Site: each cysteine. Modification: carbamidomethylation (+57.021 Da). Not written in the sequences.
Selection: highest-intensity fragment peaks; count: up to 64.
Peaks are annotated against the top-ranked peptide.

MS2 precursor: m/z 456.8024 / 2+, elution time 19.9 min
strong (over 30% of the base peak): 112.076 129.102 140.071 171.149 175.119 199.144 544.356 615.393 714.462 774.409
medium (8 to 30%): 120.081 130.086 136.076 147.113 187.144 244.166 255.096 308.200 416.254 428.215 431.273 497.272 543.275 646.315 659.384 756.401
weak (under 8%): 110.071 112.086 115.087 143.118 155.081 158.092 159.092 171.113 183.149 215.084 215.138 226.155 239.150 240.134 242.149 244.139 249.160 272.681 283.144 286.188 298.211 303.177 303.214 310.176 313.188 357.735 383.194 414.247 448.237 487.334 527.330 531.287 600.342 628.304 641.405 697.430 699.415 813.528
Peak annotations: 175.119: y1 +R | 303.214: y2 +K | 431.273: y3 +Q | 544.356: y4 +I | 272.681: y4^2+ | 615.393: y5 +A | 308.200: y5^2+ | 714.462: y6 +V | 357.735: y6^2+ | 813.528: y7 +V | 199.144: b2 +VV | 298.211: b3 +V | 158.092: y1-NH3 | 286.188: y2-NH3 | 414.247: y3-NH3 | 527.330: y4-NH3 | 697.430: y6-NH3 | 171.149: a2 | 143.118: internal VA-CO | 171.113: internal VA | 242.149: internal IQ | 313.188: internal AIQ | 112.086: imm R-NH3
Suggested sequence: VVVAIQKR
Reliability: 0.99
Modified residues: none
Formula: C41H77N13O10
Calculated monoisotopic mass: 911.5916 Da
Matched intensity: 44%

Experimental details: The sample: run type: standard. Dissociation method: HCD. No biological sample was used; the peptides were synthesised.